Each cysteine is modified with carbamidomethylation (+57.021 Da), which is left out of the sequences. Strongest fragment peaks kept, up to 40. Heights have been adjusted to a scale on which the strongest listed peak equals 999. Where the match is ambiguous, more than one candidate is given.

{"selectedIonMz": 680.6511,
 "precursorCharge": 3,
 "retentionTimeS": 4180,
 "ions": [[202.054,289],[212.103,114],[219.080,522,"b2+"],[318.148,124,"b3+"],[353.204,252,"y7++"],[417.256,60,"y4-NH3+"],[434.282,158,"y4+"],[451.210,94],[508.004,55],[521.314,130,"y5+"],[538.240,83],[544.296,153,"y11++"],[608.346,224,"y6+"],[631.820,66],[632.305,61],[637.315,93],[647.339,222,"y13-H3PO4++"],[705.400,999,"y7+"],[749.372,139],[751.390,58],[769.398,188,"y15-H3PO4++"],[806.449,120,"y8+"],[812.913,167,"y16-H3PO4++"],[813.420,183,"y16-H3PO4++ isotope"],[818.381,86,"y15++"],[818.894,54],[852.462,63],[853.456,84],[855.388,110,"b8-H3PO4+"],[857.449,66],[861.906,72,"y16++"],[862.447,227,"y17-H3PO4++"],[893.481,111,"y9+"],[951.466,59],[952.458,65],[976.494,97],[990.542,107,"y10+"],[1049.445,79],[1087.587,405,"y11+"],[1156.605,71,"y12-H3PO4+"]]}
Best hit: AM(ox)VSPFHS(ph)PPSTPSSPGVR(+6) (99%)
Modified residues: oxidation on M2, phosphorylation on S8 and a heavy SILAC label on R19
Molecular formula: C79[13C]6H133N24O30PS
Monoisotopic mass: 2038.9279 Da
Cleavages seen: 11 of 18
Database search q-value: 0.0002
Species: Homo sapiens

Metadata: Source species: Homo sapiens. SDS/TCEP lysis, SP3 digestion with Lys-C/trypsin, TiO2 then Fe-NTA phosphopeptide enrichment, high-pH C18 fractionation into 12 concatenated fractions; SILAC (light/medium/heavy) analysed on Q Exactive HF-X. Sample details: strain: Jurkat (CD22BBz CAR clone) co-incubated with NALM6; material: cells; time: 15 min co-incubation; extract: phosphopeptides (TiO2 and Fe-NTA enrichment); fraction: high pH fraction 6. For digestion, trypsin was used. Instrument and fragmentation method: Q Exactive HF-X, HCD.